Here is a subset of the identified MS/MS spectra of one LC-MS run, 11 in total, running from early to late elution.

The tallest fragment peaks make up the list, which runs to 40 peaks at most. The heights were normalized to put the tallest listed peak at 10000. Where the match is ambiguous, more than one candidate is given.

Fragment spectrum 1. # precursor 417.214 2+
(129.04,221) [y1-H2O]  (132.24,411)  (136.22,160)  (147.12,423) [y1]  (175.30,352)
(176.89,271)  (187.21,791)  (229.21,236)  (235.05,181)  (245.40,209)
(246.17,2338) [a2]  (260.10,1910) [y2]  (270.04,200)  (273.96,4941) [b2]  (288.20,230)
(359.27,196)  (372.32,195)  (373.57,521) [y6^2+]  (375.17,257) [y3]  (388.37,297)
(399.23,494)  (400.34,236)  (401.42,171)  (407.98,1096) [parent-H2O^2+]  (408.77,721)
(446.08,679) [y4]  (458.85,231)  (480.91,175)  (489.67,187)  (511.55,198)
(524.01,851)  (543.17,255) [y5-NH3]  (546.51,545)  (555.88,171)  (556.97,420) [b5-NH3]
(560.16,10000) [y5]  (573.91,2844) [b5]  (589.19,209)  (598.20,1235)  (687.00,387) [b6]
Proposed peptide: SWNADIK (confident)
Molecular formula: C37H56N10O12

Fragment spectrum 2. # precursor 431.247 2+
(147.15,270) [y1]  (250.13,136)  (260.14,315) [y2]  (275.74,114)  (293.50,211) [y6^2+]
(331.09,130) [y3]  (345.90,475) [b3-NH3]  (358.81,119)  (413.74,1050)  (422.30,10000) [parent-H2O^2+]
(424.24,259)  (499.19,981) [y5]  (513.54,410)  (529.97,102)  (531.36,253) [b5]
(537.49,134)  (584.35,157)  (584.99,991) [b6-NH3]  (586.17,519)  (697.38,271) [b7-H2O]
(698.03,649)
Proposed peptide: QFSPAAIK (confident)
Molecular formula: C40H64N10O11

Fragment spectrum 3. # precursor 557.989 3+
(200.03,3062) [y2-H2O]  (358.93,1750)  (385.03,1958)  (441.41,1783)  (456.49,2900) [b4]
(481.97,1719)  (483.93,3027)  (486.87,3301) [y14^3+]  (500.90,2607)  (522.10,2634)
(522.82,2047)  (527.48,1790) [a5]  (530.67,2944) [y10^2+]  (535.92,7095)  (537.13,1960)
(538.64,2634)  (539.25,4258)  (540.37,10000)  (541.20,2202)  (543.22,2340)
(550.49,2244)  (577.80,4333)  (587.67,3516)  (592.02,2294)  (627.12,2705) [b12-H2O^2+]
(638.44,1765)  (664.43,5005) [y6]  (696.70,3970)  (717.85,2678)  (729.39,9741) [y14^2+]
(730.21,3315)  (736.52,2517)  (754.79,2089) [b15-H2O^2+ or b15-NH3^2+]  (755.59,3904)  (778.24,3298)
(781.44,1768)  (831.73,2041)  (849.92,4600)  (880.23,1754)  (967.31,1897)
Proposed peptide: VDKIVGPGNQYVALAK (probable)
Molecular formula: C76H126N20O22

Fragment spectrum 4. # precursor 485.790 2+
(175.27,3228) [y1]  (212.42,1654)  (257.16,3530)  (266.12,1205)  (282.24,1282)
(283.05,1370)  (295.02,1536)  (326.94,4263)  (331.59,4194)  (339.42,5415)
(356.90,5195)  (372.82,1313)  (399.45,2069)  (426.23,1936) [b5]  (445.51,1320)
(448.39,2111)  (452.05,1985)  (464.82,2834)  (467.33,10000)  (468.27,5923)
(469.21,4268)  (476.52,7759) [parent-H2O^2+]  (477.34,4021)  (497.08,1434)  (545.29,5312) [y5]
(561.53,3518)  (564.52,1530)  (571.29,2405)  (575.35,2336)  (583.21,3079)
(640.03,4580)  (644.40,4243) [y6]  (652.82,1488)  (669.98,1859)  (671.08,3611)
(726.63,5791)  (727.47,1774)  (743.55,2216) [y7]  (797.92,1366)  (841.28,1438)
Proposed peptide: GGLVVDVGVR (confident)
Molecular formula: C42H75N13O13

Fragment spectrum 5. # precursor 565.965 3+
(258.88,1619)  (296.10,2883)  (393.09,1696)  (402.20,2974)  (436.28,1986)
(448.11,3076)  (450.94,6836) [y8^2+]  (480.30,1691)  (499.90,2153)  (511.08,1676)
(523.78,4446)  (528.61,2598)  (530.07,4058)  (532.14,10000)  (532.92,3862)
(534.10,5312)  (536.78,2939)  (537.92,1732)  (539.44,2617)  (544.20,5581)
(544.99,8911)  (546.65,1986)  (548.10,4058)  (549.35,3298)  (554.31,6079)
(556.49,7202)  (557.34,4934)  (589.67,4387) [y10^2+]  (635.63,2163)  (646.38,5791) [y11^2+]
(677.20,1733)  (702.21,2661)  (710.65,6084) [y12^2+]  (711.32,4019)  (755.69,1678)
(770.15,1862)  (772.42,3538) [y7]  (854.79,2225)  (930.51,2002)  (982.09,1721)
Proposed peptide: M[Oxidation]QEIDYKGVNTILR (probable)
Molecular formula: C73H122N20O24S

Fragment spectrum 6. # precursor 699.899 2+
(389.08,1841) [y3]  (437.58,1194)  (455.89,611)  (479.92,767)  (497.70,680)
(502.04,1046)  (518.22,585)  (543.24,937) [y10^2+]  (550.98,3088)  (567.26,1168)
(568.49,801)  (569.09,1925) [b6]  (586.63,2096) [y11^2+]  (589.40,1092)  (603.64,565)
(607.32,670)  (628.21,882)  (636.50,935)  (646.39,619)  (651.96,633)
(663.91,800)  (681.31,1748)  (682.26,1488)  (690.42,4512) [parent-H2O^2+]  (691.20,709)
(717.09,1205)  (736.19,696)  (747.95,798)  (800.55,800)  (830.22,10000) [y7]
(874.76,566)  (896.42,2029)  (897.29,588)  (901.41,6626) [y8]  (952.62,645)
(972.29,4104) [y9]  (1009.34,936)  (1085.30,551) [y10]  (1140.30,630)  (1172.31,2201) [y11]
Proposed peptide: IISIAAPESQLEK (confident)
Molecular formula: C62H107N15O21

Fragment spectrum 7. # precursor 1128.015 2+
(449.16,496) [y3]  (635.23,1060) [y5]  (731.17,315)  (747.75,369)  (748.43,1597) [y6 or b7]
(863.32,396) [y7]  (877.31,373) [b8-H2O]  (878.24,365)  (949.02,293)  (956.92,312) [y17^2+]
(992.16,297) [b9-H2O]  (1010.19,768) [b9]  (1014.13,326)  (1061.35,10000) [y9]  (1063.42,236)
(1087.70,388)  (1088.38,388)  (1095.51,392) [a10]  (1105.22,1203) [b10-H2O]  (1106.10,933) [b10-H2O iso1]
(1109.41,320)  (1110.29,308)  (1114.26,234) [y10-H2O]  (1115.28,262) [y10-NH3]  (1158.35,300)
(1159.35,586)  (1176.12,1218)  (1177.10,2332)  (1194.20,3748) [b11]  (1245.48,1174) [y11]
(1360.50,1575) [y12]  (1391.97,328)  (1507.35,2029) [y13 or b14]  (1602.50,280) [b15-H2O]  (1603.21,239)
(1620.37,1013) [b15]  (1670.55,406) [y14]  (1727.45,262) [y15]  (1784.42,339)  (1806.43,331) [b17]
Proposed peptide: LNDQGGYFDLAPTDLGENC[Carbamidomethyl]R (confident)
Molecular formula: C95H143N27O35S

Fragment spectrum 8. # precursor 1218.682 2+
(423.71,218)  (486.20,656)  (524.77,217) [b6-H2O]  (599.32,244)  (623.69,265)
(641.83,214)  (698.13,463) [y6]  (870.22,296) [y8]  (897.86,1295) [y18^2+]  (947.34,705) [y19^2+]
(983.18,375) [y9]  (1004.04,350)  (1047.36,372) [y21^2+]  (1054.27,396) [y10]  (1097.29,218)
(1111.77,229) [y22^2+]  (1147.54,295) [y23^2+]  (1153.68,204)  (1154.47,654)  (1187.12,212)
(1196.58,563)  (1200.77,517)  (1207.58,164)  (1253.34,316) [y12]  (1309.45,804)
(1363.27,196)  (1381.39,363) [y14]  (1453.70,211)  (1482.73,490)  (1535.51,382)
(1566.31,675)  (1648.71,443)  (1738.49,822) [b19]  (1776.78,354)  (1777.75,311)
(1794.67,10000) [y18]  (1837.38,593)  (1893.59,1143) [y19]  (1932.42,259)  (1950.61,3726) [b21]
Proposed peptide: AAAESIVPNTTGAAKAIGDVLPELK (confident)
Molecular formula: C107H182N28O36

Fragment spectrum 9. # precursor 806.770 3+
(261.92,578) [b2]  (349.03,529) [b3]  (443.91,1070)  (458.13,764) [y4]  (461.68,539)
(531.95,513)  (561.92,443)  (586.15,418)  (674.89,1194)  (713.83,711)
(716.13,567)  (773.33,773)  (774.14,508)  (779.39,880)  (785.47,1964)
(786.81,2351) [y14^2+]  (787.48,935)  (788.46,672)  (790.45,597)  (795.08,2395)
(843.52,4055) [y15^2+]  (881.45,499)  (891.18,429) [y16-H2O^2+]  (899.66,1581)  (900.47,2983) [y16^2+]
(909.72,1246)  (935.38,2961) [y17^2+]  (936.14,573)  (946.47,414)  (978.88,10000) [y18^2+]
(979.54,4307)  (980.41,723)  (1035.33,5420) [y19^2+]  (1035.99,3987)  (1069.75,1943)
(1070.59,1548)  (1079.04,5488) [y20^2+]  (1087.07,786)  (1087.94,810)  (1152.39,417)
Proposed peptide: M[Oxidation]NSISAILNLTEDETALKPLTK (probable)
Molecular formula: C104H180N26O37S

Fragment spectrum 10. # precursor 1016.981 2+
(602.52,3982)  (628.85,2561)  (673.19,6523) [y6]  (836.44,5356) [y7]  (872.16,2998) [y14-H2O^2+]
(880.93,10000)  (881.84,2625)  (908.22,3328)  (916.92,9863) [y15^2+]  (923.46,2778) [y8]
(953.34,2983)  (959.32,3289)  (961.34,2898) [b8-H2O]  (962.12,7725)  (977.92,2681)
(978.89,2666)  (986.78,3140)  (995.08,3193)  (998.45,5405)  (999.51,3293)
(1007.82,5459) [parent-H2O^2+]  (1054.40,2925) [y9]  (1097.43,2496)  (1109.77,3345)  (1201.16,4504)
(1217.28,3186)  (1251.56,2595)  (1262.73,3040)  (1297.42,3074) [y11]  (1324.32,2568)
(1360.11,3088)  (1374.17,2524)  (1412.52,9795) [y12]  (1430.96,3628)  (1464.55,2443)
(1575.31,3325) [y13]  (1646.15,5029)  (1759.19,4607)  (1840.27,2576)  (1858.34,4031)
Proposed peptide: TVAWYDNEMSYASQLVR (confident)
Molecular formula: C90H133N23O29S

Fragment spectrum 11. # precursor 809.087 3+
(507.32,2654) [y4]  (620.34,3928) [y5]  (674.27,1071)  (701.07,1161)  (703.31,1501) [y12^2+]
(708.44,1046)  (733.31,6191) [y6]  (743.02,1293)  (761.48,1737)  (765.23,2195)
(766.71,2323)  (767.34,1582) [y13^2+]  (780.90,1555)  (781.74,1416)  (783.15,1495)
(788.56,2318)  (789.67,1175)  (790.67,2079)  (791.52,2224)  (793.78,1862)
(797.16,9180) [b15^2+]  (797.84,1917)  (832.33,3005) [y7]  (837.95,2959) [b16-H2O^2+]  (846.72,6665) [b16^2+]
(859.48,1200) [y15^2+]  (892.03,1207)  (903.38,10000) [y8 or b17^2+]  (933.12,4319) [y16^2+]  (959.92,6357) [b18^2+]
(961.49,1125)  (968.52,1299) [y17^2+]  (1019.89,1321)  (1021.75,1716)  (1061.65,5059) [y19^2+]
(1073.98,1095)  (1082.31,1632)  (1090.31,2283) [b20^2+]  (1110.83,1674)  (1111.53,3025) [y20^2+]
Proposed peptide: GM[Oxidation]VDAAFLAQMKENAVLLNFAR (confident)
Molecular formula: C107H173N29O31S2

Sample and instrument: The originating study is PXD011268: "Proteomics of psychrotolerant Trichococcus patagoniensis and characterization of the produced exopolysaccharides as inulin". Taxonomy: Trichococcus patagoniensis. Sample details: strain: DSM 18806T; material: cells; treatment: growth at 0 °C; extract: French press lysate, in-gel tryptic digest; fraction: gel slice c. Proteolysis: trypsin. Fragment spectra were generated by CID and measured on LTQ Orbitrap. Fragment m/z values are accurate only to about 0.5.